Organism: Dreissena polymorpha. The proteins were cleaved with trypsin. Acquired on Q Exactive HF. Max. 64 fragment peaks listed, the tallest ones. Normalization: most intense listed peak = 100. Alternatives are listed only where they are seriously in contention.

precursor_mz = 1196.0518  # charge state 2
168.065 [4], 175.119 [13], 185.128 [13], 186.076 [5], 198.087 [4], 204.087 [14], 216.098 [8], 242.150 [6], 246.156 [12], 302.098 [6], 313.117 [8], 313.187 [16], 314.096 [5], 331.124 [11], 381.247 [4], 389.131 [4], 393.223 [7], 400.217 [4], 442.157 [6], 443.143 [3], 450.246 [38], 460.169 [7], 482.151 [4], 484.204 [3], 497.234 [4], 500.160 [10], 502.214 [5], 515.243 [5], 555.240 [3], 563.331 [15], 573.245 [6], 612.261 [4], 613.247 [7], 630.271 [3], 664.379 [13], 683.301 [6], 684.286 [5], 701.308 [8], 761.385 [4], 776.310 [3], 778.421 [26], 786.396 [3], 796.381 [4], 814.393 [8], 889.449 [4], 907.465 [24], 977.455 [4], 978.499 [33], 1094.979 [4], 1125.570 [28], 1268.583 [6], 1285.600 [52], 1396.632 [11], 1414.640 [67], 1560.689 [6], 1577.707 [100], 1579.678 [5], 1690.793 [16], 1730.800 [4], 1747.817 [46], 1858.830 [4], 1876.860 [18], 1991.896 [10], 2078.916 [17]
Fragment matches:
- 175.119: y1
- 185.128: b2
- 198.087: internal QS-H2O
- 216.098: internal QS
- 242.150: internal IQ
- 246.156: y2
- 302.098: internal DEG
- 313.117: internal QSD-H2O
- 313.187: b3
- 331.124: internal QSD
- 389.131: internal SDEG
- 393.223: y3
- 400.217: b4
- 450.246: y4
- 460.169: internal QSDE
- 497.234: b5-H2O
- 515.243: b5
- 563.331: y5
- 664.379: y6
- 683.301: b7-H2O
- 684.286: b7-NH3
- 701.308: b7
- 778.421: y7
- 786.396: a8
- 796.381: b8-H2O
- 814.393: b8
- 889.449: y8-H2O
- 907.465: y8
- 977.455: b9
- 978.499: y9
- 1094.979: y19-H2O^2
- 1125.570: y10
- 1268.583: y11-NH3
- 1285.600: y11
- 1396.632: y12-H2O
- 1414.640: y12
- 1560.689: y13-NH3
- 1577.707: y13
- 1690.793: y14
- 1730.800: y15-NH3
- 1747.817: y15
- 1858.830: y16-H2O
- 1876.860: y16
- 1991.896: y17
- 2078.916: y18
Top candidate: AIQSDEGLYEC(cam)FAENTLGFAR
Reliability: 99%
Modified residues: carbamidomethylation on C11; Elemental formula: C104H155N27O36S; Calculated mass: 2390.0849 Da; Error: +1.7 ppm; Bonds covered: 19 of 20; Source protein: Peroxidasin (DPMN_039541, A0A9D4CW58); Location: 129-149; Neutral mass: 2390.089 Da